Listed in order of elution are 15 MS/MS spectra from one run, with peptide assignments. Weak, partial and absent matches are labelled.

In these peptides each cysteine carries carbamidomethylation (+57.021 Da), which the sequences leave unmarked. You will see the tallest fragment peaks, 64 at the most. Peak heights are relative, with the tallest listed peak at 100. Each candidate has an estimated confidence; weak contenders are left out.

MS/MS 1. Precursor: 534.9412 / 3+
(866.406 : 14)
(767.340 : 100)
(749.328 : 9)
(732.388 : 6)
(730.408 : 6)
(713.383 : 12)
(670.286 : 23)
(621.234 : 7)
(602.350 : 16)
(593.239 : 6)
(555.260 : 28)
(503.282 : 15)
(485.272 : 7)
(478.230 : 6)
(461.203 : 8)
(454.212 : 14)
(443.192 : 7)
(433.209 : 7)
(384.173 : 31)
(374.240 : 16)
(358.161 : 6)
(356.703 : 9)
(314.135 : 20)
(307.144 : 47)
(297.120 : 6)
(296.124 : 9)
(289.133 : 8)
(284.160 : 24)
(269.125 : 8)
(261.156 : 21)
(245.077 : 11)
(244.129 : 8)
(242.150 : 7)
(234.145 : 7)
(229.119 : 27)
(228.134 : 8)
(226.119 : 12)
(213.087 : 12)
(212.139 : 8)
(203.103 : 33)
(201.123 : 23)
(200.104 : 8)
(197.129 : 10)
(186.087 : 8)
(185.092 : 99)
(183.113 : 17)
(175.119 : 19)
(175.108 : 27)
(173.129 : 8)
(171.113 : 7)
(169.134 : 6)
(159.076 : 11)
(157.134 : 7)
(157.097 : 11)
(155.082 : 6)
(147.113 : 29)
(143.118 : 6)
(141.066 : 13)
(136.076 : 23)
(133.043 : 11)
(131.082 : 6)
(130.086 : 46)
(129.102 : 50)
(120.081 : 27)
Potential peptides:
1) LDEAGGATAAQ[Deamidated]IEINK as its M+1 isotope | 75%
2) none of these | 25%
Peak assignments:
y1-H2O: 129.102
y1-NH3: 130.086
y2++: 131.082
y1: 147.113
a2: 201.123
b2: 229.119
y2-NH3: 244.129
y2: 261.156
b3: 358.161
y3: 374.240
y4-H2O: 485.272
y4: 503.282

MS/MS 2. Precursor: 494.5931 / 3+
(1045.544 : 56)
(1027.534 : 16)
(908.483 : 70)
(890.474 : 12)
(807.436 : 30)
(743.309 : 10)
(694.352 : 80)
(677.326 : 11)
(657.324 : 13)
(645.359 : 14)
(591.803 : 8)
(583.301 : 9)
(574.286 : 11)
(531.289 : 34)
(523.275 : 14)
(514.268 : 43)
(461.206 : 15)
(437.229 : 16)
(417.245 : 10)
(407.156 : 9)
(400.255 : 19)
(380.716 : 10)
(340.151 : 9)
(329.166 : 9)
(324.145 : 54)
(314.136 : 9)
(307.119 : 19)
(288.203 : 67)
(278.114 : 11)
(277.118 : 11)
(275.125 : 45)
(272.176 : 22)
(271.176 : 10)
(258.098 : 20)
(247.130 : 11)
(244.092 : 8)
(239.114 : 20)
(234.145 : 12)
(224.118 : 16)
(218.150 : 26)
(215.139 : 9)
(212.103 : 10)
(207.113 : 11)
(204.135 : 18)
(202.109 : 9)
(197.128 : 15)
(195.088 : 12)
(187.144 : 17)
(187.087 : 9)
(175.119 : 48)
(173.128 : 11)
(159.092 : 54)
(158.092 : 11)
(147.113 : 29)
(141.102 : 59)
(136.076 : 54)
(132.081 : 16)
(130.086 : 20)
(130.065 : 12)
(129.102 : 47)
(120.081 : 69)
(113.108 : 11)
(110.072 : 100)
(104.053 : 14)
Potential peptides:
1) IWHHTLYNELR | 75%
2) none of these | 25%
Peak assignments:
immonium H: 110.072
immonium Y: 136.076
y1-NH3: 158.092
immonium W: 159.092
y1: 175.119
int TL-CO: 187.144
int TL-H2O: 197.128
int TL: 215.139
int HT: 239.114
int NE: 244.092
int HH-CO: 247.130
y2-NH3: 271.176
a2: 272.176
int HH: 275.125
int YN: 278.114
y2: 288.203
int WH: 324.145
b5-H2O++: 329.166
int YNE: 407.156
y3: 417.245
b3: 437.229
int WHH: 461.206
y8++: 523.275
y4: 531.289
b4: 574.286
y9++: 591.803
b5-H2O: 657.324
y5-NH3: 677.326
y5: 694.352
y6: 807.436
y7-H2O: 890.474
y7: 908.483
y8-H2O: 1027.534
y8: 1045.544

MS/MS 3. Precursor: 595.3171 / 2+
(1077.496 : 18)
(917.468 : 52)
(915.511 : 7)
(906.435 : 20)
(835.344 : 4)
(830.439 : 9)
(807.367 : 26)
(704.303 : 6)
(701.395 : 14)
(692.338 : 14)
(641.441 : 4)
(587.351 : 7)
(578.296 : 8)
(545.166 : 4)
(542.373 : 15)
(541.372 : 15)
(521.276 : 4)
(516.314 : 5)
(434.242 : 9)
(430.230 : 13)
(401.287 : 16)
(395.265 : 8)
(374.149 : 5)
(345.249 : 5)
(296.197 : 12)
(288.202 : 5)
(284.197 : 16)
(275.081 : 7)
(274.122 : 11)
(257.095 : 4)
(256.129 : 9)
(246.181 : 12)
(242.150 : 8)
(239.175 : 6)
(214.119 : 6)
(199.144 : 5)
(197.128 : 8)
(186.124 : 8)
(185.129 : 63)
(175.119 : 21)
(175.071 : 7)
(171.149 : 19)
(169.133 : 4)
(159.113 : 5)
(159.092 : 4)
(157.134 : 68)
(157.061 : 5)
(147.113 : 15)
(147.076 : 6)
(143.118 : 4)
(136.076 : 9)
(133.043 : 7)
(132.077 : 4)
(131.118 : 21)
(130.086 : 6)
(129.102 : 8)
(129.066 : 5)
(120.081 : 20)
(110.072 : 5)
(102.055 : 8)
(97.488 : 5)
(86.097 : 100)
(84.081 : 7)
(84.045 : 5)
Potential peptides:
1) ALVVDNGSGMVK | 99%
Molecular formula: C50H88N14O17S | Error: +2.0 ppm | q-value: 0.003 | Termini: one end was not made by the enzyme
Peak assignments:
immonium K-NH3: 84.081
immonium L/I: 86.097
y1-H2O: 129.102
y1-NH3: 130.086
y1: 147.113
a2: 157.134
int VV-CO: 171.149
b2: 185.129
int VV: 199.144
y2: 246.181
b3: 284.197
y4: 434.242
y5: 521.276
y6: 578.296
y7: 692.338
y8: 807.367
y9: 906.435

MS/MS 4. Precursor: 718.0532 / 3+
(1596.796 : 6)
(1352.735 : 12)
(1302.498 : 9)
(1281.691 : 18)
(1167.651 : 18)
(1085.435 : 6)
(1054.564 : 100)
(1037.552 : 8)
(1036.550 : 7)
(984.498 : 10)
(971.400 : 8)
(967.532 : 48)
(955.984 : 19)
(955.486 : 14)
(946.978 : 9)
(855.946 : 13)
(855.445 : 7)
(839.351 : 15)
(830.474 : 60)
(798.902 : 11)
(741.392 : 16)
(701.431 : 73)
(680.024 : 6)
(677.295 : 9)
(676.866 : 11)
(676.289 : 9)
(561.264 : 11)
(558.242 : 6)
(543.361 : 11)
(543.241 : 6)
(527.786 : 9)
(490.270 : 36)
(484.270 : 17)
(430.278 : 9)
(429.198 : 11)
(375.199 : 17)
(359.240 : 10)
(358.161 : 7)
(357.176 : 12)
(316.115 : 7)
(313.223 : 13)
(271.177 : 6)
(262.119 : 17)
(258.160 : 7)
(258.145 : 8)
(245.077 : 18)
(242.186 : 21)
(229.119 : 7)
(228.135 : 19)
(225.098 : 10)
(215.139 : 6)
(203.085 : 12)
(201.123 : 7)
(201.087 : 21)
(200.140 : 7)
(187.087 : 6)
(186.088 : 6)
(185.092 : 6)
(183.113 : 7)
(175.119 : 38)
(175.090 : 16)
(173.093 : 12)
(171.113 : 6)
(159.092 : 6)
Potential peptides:
1) AKLDELEAALHQSKEELAR as its M+1 isotope | 85%
2) none of these | 15%
Molecular formula: C92H155N27O32 | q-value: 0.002
Peak assignments:
y1: 175.119
b2-NH3: 183.113
b2: 200.140
b3: 313.223
int LDE: 358.161
y3: 359.240
b10++: 527.786
y12++: 676.866
y13++: 741.392
b10-H2O: 1036.550
b10-NH3: 1037.552
b10: 1054.564
y11: 1281.691
y12: 1352.735

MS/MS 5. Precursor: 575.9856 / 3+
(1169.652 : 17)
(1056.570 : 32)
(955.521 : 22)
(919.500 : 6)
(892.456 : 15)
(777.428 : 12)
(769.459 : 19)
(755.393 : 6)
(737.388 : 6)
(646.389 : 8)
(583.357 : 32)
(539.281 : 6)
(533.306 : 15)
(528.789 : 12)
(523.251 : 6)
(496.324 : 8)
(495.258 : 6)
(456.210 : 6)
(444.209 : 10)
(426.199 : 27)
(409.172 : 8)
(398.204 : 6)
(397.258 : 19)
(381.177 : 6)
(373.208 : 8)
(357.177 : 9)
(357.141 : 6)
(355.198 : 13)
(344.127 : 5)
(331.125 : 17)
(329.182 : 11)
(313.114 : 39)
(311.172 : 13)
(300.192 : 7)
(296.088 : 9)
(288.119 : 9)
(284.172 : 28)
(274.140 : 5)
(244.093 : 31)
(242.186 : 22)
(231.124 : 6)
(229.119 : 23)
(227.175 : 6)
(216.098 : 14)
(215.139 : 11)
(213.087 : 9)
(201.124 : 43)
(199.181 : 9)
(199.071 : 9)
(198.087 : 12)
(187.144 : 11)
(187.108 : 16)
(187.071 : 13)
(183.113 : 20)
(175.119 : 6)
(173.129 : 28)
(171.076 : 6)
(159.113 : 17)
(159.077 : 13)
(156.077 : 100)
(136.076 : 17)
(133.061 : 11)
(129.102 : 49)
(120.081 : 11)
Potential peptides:
1) IDQSILTGESVSVIKH | 99%
Molecular formula: C75H128N20O26 | Error: +2.4 ppm | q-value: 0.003 | Termini: one end was not made by the enzyme
Peak assignments:
y1: 156.077
int TG: 159.077
int SV-CO: 159.113
int GE: 187.071
int SV: 187.108
int LT-CO: 187.144
int QS-H2O: 198.087
int IL-CO: 199.181
a2: 201.124
int LT: 215.139
int QS: 216.098
int IL: 227.175
b2: 229.119
int IK: 242.186
int DQ: 244.093
int SVS: 274.140
y2: 284.172
int TGE: 288.119
int SVI: 300.192
int DQS-H2O: 313.114
a3: 329.182
int DQS: 331.125
b3: 357.177
int SVSV: 373.208
y3: 397.258
b4-H2O: 426.199
b4: 444.209
y4: 496.324
y10++: 528.789
b5-H2O: 539.281
y5: 583.357
y7: 769.459
b15-NH3++: 777.428
y9: 955.521
y10: 1056.570
y11: 1169.652

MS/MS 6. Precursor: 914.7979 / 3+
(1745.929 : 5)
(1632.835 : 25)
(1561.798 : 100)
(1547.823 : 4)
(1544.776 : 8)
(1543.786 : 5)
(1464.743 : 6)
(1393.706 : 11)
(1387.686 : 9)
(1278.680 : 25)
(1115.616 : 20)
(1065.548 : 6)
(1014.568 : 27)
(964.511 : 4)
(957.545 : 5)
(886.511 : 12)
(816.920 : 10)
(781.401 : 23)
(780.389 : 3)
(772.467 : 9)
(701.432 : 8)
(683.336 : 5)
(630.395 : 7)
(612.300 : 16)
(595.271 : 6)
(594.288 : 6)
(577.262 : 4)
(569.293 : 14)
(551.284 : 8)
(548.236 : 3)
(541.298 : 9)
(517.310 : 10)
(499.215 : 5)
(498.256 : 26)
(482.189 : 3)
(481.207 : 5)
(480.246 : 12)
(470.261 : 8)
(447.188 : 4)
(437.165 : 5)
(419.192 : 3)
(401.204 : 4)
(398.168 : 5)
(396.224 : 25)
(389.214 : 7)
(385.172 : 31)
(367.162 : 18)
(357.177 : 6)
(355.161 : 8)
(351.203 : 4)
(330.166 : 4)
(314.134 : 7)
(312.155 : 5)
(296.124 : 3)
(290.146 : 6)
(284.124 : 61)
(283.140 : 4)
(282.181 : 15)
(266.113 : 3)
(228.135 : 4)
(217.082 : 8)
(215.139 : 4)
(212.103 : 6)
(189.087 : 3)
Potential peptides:
1) TDPALNPADTLAPADYTGANAALKVDR as its M+1 isotope | 99%
Molecular formula: C118H189N33O42 | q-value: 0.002
Peak assignments:
a2: 189.087
int NP: 212.103
int TL: 215.139
b2: 217.082
int LN: 228.135
int PAL: 282.181
int NPA: 283.140
int DPA: 284.124
y2: 290.146
b3-H2O: 296.124
int DTL-H2O: 312.155
b3: 314.134
int DTL: 330.166
int APAD: 355.161
a4: 357.177
b4-H2O: 367.162
b4: 385.172
y3: 389.214
int PALN: 396.224
int NPAD: 398.168
int ADTL: 401.204
int DYTG: 437.165
int PADY: 447.188
a5: 470.261
b5-H2O: 480.246
b5: 498.256
y4: 517.310
int PADYT: 548.236
int PADTLA: 569.293
b6-H2O: 594.288
b6-NH3: 595.271
b6: 612.300
y5: 630.395
y6: 701.432
y7: 772.467
b8: 780.389
y15++: 781.401
y16++: 816.920
y8: 886.511
y9: 957.545
y10: 1014.568
y21++: 1065.548
y11: 1115.616
y12: 1278.680
y13: 1393.706
y14: 1464.743
y15-H2O: 1543.786
y15-NH3: 1544.776
y15: 1561.798
y16: 1632.835
y17: 1745.929

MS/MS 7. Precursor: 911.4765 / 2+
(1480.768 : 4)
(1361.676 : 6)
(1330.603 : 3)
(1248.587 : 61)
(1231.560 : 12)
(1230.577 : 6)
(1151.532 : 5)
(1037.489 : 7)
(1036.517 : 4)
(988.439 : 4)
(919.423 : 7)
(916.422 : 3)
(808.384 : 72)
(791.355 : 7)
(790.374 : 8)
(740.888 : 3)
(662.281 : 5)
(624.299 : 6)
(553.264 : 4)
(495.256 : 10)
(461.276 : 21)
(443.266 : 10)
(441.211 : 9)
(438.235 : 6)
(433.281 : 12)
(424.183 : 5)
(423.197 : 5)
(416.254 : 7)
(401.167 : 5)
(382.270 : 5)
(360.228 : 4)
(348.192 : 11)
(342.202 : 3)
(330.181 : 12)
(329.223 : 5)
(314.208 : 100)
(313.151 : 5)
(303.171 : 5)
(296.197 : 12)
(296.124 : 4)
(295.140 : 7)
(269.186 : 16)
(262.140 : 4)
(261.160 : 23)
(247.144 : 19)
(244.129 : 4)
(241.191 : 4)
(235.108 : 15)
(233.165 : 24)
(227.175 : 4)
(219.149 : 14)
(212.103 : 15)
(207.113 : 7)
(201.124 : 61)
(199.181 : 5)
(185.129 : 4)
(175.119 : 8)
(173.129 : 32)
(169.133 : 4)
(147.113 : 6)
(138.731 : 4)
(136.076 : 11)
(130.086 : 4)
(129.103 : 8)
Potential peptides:
1) SLLFVPEVQPSESFNK as its M+1 isotope | 95%
Molecular formula: C84H129N19O26 | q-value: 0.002
Peak assignments:
y1-H2O: 129.103
y1-NH3: 130.086
y1: 147.113
a2: 173.129
int LL-CO: 199.181
b2: 201.124
int SF-CO: 207.113
int FV-CO: 219.149
int LL: 227.175
int LF-CO: 233.165
int SF: 235.108
y2-NH3: 244.129
int FV: 247.144
int LF: 261.160
int QPS-H2O: 295.140
b3-H2O: 296.197
int QPS: 313.151
b3: 314.208
int LFV: 360.228
int PSES: 401.167
a4: 433.281
b4-H2O: 443.266
b4: 461.276
y4: 495.256
y5: 624.299
int PSESFN: 662.281
y7-H2O: 790.374
y7-NH3: 791.355
y7: 808.384
y8-NH3: 919.423

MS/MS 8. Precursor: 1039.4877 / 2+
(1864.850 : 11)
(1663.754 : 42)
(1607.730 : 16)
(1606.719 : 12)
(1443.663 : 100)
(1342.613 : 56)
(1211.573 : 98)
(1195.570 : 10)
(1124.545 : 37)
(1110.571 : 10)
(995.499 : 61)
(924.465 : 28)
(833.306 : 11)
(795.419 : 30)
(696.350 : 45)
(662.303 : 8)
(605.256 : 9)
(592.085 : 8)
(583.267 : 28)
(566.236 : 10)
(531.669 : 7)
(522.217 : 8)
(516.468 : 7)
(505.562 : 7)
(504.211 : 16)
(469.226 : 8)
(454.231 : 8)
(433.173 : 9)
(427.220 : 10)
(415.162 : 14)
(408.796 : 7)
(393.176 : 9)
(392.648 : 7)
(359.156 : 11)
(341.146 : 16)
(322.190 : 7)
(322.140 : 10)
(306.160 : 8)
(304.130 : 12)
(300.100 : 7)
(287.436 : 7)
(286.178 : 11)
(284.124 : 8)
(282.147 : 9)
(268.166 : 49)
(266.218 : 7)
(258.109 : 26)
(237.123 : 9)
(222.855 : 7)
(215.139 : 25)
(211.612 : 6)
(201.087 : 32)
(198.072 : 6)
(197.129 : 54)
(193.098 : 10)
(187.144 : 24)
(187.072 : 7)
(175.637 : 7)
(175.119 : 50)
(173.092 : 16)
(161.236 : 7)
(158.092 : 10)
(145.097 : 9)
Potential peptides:
1) ITAEGYVMSEAEVINYMR as its M+2 isotope | 90%
Molecular formula: C90H142N22O30S2 | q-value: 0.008
Peak assignments:
int TA-CO: 145.097
y1-NH3: 158.092
int TA: 173.092
y1: 175.119
int EG: 187.072
a2: 187.144
b2-H2O: 197.129
int AE: 201.087
b2: 215.139
int AEG: 258.109
b3-H2O: 268.166
b3: 286.178
y2: 306.160
int TAEG: 359.156
b5-H2O: 454.231
y3: 469.226
y4-NH3: 566.236
y4: 583.267
y5: 696.350
y6: 795.419
y7: 924.465
y8: 995.499
y9: 1124.545
y10: 1211.573
y11: 1342.613

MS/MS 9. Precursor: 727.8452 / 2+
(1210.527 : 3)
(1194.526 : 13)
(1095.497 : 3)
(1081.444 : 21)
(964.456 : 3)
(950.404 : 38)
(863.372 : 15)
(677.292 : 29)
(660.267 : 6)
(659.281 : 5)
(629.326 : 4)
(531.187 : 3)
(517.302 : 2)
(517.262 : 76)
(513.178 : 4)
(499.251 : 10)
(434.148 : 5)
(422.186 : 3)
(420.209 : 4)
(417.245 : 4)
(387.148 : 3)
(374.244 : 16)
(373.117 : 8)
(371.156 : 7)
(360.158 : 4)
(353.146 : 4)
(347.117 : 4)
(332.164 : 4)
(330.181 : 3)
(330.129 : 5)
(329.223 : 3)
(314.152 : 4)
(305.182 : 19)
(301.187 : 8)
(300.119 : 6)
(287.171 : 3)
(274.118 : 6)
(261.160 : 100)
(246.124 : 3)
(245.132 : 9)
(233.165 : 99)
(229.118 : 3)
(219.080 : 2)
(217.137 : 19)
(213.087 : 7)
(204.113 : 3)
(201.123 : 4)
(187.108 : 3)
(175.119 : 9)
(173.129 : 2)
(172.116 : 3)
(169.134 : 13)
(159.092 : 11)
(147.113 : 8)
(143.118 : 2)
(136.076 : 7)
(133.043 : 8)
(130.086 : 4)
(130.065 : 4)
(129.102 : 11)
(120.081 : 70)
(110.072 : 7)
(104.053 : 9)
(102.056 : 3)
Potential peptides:
1) LFLMSWCPDSAK | 75%
2) none of these | 25%
Peak assignments:
immonium M: 104.053
immonium F: 120.081
y1-H2O: 129.102
y1-NH3: 130.086
immonium C(cam): 133.043
y1: 147.113
immonium W: 159.092
y2-NH3: 201.123
int PD: 213.087
int LM-CO: 217.137
int MS: 219.080
a2: 233.165
int LM: 245.132
int SW-CO: 246.124
b2: 261.160
int SW: 274.118
y3-H2O: 287.171
int PDS: 300.119
y3: 305.182
int LMS-H2O: 314.152
int LMS: 332.164
int WC: 347.117
int PDSA: 371.156
int CPD: 373.117
b3: 374.244
y4: 420.209
int SWC: 434.148
y5-H2O: 499.251
y5: 517.262
y6-H2O: 659.281
y6-NH3: 660.267
y6: 677.292
y7: 863.372
y8: 950.404
y9: 1081.444
y10: 1194.526

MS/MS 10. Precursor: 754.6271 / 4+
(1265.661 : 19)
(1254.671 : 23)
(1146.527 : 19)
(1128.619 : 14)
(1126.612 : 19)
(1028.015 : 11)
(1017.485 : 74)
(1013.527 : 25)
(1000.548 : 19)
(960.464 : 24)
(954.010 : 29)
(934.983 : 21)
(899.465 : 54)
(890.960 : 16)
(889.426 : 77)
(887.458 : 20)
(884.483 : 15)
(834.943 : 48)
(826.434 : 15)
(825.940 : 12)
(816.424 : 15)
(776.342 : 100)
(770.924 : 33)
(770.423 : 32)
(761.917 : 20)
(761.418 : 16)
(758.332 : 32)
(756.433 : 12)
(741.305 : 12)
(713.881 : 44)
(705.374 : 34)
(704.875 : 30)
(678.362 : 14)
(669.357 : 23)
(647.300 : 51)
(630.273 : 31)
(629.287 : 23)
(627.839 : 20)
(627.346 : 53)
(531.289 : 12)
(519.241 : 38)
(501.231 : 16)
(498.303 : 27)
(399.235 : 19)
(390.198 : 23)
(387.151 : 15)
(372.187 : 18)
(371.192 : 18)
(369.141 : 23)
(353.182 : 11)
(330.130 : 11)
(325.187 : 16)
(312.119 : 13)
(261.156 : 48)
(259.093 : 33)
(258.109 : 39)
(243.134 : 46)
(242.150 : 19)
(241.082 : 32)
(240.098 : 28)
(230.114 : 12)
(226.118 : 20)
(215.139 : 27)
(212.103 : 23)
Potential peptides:
1) RLELEKEELQ[Deamidated]AALEEAEAALEQEENK as its M+2 isotope | 65%
2) RLELEKEELQAALEEAEAALEQEENK as its M+3 isotope | 20%
3) none of these | 15%
Peak assignments under the best match:
y2: 261.156
int EEA-H2O: 312.119
int EEA: 330.130
int LEQ-H2O: 353.182
int EQE-H2O: 369.141
int LEQ: 371.192
y3-H2O: 372.187
int EQE: 387.151
y3: 390.198
b3: 399.235
y4-H2O: 501.231
y4: 519.241
y5-H2O: 629.287
y5-NH3: 630.273
y5: 647.300
y6-H2O: 758.332
y6: 776.342
y7: 889.426
y8: 960.464

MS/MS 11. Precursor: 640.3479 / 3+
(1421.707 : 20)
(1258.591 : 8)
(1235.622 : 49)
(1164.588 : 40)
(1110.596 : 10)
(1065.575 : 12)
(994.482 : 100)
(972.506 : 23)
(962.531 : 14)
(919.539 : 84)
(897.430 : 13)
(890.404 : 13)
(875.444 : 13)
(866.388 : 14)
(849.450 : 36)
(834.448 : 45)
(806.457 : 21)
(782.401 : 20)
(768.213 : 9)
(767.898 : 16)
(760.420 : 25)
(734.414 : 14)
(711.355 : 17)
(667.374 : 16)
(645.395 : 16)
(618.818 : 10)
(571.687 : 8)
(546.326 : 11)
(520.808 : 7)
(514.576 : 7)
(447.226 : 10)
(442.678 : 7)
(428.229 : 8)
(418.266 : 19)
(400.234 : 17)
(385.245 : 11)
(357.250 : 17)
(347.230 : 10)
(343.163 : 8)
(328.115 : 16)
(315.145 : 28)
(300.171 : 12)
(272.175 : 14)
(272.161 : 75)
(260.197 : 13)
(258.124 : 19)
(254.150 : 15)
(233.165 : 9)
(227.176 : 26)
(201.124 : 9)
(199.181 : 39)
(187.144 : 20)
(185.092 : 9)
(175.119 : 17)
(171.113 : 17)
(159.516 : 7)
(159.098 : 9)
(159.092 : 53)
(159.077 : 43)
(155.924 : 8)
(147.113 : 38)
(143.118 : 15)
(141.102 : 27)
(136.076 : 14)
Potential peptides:
1) TGLIIWAGLPDDVQASLK plus a sodium ion in place of a proton (+21.982 Da), site not determined | 90%
Peak assignments:
int GL-CO: 143.118
y1: 147.113
b2: 159.077
immonium W: 159.092
int GL: 171.113
int LI-CO: 199.181
y4-NH3++: 201.124
int LI: 227.176
b3-H2O: 254.150
int WA: 258.124
y2: 260.197
b3: 272.161
int IW-CO: 272.175
int IW: 300.171
int WAG: 315.145
int DVQ: 343.163
y3: 347.230
a4: 357.250
b4: 385.245
y4: 418.266
int IWAG: 428.229
y5: 546.326
y6: 645.395
y13++: 711.355
y7: 760.420
y14++: 767.898
y8: 897.430
y9: 994.482
y11: 1164.588
y12: 1235.622
y13: 1421.707

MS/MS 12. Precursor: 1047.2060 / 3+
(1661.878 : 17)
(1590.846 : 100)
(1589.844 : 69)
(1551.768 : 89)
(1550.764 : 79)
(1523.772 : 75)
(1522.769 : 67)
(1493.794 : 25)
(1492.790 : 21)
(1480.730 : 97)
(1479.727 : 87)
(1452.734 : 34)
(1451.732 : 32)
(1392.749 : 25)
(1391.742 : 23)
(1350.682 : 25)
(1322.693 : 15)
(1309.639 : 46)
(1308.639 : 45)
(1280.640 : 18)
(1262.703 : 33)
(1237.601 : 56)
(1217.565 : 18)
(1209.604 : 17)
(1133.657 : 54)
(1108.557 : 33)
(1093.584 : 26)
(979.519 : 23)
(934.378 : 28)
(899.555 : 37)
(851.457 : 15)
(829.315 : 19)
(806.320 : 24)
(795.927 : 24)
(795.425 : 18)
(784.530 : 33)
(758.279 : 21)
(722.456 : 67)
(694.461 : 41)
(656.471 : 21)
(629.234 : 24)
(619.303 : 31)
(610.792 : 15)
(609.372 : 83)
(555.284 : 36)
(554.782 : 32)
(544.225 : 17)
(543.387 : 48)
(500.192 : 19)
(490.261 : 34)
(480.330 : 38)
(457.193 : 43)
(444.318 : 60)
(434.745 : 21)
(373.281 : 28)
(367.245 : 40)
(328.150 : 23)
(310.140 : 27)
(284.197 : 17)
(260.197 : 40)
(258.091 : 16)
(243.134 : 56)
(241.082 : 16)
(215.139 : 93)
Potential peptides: unidentified

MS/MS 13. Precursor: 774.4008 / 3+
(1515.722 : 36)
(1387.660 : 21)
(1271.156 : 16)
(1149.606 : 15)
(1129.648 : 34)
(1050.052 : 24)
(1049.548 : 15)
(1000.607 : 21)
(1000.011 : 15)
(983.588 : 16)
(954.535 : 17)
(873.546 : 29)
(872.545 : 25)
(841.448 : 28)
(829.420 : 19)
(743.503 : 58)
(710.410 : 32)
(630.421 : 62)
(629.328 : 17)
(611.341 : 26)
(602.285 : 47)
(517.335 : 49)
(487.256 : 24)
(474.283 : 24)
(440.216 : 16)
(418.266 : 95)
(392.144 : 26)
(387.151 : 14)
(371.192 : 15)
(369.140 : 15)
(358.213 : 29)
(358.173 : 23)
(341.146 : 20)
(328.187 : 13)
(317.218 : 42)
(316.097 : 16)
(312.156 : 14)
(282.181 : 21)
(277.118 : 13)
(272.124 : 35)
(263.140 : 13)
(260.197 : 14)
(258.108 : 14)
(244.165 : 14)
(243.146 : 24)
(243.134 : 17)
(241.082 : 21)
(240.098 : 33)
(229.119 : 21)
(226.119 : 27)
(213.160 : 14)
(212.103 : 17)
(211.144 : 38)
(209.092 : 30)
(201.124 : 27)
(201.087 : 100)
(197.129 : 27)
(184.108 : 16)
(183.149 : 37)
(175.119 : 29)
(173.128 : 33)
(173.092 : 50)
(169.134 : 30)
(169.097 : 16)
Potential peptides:
1) AEAPDFVEM[Oxidation]SVEQEILVTGIK | 85%
2) AEAP[Oxidation]DFVEMSVEQEILVTGIK | 5%
Molecular formula: C102H165N23O36S | Error: +12.8 ppm | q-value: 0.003 | Termini: one end was not made by the enzyme
Peak assignments under the best match:
a2: 173.092
b2: 201.087
y4-NH3++: 201.124
y2: 260.197
b3: 272.124
y3: 317.218
int EQE-H2O: 369.140
int QEI: 371.192
int EQE: 387.151
y4: 418.266
y5: 517.335
y6: 630.421
y7: 743.503
y8: 872.545
y9: 1000.607
y10: 1129.648

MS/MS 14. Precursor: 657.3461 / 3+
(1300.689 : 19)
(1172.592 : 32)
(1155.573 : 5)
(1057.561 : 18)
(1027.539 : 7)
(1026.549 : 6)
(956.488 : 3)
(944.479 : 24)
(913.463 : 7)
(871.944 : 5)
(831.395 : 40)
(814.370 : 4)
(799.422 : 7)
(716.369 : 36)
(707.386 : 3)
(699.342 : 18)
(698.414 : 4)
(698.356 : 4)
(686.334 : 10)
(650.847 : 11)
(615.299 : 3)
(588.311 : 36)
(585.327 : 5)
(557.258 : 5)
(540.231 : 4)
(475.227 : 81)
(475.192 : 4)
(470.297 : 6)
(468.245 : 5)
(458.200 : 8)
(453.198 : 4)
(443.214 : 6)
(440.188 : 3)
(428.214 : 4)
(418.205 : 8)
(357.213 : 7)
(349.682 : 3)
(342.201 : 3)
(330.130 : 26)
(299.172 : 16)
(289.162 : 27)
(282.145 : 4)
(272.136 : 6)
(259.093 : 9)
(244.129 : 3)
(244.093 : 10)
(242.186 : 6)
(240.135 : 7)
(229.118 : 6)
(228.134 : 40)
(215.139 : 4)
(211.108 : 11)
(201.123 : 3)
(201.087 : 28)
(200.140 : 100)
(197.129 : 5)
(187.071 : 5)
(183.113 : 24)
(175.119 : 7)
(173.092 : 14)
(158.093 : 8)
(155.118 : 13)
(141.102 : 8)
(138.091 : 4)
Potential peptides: unknown

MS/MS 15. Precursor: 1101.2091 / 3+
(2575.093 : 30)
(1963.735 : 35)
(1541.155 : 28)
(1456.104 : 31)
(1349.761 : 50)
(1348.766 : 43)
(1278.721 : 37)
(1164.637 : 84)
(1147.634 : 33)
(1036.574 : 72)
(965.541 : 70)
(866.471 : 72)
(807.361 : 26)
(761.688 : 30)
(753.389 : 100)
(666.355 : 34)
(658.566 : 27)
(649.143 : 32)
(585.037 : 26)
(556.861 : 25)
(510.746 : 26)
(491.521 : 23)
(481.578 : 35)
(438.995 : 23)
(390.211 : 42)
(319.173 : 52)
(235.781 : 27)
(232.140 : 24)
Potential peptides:
1) MTQIM[Oxidation]FETFSCPAMYVAIQAVLSLYASGR | 45%
2) MTQIMFETFSCPAM[Oxidation]YVAIQAVLSLYASGR | 25%
3) M[Oxidation]TQIMFETFSCPAMYVAIQAVLSLYASGR | 15%
4) none of these | 15%
Peak assignments under the best match:
y2: 232.140
y3: 319.173
y4: 390.211
y6: 666.355
y7: 753.389
y8: 866.471
y9: 965.541
y10: 1036.574
y11: 1164.637
y13: 1348.766
y13 isotope: 1349.761

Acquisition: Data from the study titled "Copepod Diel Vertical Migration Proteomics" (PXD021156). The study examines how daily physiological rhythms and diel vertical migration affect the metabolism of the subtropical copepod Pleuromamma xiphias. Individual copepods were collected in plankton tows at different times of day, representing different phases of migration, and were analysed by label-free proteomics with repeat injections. Experimental condition: organism: Pleuromamma xiphias; material: whole body (single copepod); setting: open ocean, subtropical Atlantic, plankton tow. Cleavage enzyme: trypsin. The fragmentation method was HCD, and the measurements were made on Q Exactive.